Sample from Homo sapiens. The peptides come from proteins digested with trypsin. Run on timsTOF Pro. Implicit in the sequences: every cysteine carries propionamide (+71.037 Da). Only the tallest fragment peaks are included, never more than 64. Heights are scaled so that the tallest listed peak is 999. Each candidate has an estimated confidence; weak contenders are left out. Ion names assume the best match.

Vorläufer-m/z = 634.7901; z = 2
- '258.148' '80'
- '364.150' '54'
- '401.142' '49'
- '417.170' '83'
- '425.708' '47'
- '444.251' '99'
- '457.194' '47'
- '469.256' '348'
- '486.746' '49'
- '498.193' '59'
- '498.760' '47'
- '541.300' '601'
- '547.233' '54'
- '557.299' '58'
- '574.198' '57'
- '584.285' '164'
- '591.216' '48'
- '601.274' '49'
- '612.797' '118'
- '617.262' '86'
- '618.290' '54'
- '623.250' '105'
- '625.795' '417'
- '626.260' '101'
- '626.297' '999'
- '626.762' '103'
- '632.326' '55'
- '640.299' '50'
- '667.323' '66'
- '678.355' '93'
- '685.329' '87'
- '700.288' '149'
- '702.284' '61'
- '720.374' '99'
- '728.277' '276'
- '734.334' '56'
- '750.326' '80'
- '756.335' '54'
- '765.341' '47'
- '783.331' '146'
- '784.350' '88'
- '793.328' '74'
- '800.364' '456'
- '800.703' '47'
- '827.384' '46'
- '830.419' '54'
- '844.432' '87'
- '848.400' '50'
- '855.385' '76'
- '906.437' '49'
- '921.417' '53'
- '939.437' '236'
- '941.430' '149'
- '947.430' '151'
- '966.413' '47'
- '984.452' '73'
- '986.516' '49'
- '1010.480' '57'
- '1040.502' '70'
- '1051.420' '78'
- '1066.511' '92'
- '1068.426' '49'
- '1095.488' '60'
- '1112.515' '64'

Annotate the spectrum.
- y4+, 444.251
- y5+ +P, 541.300
- y6+ +H, 678.355
- y8+ +SC, 939.437
- y9+ +A, 1010.480
- b5+, 417.170
- b6+ +C, 591.216
- b7+ +H, 728.277
- b10+ +PPE, 1051.420
- y8-H2O+, 921.417
- b6-NH3+, 574.198
- prec-H2O++, 625.795

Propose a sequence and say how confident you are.
SGNASCHPPEAK - very strong